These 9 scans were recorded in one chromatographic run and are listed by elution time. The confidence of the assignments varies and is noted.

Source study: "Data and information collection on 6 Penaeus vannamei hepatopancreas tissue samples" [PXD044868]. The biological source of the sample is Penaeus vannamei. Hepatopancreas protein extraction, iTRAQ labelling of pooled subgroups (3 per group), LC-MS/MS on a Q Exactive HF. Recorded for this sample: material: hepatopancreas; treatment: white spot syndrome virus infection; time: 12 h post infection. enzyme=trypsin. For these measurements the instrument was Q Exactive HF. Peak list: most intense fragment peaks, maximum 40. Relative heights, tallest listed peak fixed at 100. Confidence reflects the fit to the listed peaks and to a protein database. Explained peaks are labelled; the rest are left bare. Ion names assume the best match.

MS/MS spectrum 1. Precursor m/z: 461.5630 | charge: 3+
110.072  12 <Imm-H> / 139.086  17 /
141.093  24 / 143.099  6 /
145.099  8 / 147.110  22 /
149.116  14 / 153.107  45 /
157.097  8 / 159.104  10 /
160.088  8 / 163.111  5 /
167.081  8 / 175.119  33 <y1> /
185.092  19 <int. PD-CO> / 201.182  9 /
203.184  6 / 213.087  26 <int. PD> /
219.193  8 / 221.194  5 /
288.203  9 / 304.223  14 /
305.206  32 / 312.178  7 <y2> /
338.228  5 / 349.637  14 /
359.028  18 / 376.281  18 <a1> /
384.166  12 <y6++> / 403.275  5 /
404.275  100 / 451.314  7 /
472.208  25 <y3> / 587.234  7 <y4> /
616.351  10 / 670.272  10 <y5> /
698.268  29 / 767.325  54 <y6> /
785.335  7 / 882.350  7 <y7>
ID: (itraq8)-VPDPT(-h2o)DC(cam)HR, fairly confident, 85%
Formula: C51[13C]7H91N18[15N]O18S | Theoretical neutral mass: 1381.6715 Da | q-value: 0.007

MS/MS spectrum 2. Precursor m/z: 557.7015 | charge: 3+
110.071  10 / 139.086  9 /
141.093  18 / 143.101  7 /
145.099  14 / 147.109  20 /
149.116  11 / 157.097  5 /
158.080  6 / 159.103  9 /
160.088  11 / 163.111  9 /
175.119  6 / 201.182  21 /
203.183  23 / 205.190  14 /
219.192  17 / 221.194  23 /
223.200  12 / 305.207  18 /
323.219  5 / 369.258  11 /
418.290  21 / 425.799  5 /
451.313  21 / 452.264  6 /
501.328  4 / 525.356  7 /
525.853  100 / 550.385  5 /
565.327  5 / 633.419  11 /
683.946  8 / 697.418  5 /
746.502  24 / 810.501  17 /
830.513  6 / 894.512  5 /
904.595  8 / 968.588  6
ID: no peptide assigned

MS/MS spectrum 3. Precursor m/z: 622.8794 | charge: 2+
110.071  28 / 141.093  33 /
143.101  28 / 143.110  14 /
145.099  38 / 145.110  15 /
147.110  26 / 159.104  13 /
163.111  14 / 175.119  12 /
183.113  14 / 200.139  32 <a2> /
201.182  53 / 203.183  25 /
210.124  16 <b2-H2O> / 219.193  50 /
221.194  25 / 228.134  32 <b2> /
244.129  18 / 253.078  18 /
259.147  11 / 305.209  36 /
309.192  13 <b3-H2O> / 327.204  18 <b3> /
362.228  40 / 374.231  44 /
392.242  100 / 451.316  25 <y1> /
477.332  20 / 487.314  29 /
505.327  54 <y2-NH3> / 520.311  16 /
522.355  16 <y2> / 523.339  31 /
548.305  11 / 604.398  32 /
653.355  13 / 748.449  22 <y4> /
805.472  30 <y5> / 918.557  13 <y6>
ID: QVVLGPEAK(itraq8), confident, 99%
Formula: C49[13C]7H97N14[15N]O16 | Theoretical neutral mass: 1243.7443 Da | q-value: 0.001 | Organism: Penaeus vannamei

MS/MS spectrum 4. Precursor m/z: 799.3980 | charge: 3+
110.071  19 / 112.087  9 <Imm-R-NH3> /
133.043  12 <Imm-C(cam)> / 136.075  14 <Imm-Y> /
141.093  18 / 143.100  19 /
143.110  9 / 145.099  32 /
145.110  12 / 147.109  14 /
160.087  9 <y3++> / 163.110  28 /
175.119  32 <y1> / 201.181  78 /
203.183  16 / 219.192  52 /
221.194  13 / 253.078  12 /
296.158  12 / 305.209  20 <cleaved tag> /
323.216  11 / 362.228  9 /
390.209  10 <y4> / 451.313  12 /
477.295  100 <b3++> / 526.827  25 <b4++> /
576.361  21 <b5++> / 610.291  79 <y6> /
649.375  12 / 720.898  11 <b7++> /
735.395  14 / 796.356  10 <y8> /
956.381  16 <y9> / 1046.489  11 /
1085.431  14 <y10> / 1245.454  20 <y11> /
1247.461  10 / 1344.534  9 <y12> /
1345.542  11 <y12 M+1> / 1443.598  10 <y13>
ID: (itraq8)-TK(itraq8)DVVC(cam)EC(cam)ADGYAGSR, leaning, 75%

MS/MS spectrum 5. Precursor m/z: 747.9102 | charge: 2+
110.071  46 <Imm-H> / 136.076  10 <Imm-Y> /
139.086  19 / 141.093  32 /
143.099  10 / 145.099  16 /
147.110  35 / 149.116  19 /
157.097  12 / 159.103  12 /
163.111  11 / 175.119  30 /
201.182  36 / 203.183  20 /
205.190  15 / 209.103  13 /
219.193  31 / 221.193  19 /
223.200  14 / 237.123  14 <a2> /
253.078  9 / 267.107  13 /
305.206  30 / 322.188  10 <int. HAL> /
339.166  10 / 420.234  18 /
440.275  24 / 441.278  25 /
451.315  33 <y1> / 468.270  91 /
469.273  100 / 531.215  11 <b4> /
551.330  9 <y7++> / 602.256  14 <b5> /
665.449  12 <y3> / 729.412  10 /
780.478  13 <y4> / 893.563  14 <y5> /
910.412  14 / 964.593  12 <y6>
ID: TYEHALDTIK(itraq8), confident, 99%
Formula: C60[13C]7H107N16[15N]O21 | Theoretical neutral mass: 1493.8033 Da | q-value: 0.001 | Organism: Penaeus vannamei

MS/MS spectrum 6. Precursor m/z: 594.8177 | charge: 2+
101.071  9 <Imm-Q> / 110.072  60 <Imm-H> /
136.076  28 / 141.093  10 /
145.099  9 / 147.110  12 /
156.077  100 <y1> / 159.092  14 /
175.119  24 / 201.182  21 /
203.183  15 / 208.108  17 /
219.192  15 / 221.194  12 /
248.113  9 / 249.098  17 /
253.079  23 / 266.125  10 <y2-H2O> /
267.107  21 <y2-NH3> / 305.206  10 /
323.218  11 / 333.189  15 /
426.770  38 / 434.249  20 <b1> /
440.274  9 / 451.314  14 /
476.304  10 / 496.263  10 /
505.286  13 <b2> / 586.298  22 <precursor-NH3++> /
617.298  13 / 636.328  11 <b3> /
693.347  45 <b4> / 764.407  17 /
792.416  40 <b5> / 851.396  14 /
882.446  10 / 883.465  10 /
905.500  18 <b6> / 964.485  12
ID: (itraq8)-EAMGVLQH, confident, 99%
Formula: C44[13C]7H85N14[15N]O15S | Theoretical neutral mass: 1187.6275 Da | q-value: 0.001 | Organism: Penaeus vannamei

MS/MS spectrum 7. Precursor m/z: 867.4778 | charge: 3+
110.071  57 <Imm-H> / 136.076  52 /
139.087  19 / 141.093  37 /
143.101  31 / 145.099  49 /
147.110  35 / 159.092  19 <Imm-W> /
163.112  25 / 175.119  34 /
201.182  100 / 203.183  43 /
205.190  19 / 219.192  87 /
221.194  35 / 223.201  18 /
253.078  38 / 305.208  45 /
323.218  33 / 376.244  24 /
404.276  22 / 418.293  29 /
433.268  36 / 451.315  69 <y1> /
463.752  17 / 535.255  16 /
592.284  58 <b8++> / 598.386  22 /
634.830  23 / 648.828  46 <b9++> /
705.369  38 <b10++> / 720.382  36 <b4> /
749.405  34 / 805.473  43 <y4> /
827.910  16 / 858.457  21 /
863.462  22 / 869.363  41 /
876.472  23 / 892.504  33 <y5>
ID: (itraq8)-ATENPHN(deam)NILWLSPEQK(itraq8), leaning, 65% or (itraq8)-ATENPHNN(deam)ILWLSPEQK(itraq8), doubtful, 20%
The fragments leave the site open.
Organism: Penaeus vannamei

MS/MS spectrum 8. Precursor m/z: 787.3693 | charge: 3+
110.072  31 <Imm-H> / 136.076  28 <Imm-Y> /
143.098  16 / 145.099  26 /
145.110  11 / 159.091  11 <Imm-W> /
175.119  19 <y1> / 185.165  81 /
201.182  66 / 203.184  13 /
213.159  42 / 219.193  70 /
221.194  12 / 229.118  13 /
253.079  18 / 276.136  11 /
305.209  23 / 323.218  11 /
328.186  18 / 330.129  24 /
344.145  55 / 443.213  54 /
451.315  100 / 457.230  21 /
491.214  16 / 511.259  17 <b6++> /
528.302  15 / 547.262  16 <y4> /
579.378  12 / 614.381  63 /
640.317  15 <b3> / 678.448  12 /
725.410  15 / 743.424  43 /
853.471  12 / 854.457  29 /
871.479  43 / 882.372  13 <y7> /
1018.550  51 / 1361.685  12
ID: (itraq8)-DGYFPHITAGN(deam)GYDWADR, doubtful, 35% or (itraq8)-DGYFPHITAGNGYDWADR selected as M+1, doubtful, 10%
Deamidation and a 13C precursor both add about 1 Da.

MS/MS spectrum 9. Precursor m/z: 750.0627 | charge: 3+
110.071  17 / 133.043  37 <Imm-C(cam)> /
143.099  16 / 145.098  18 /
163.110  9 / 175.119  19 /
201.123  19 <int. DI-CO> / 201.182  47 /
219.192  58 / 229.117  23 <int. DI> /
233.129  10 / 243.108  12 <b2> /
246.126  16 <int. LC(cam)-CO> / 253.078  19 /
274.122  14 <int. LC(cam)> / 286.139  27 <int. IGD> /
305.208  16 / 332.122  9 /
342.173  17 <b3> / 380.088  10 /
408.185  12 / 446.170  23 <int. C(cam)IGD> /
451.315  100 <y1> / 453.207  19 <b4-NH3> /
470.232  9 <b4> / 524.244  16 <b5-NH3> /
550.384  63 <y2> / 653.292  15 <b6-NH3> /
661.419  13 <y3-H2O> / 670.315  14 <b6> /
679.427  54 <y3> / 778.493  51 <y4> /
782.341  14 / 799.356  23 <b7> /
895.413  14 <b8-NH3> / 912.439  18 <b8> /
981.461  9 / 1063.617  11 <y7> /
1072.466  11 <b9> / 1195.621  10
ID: QNVQAEELC(cam)IGDIVEVK(itraq8), confident, 99%
Formula: C89[13C]7H162N25[15N]O33S | Theoretical neutral mass: 2247.1724 Da | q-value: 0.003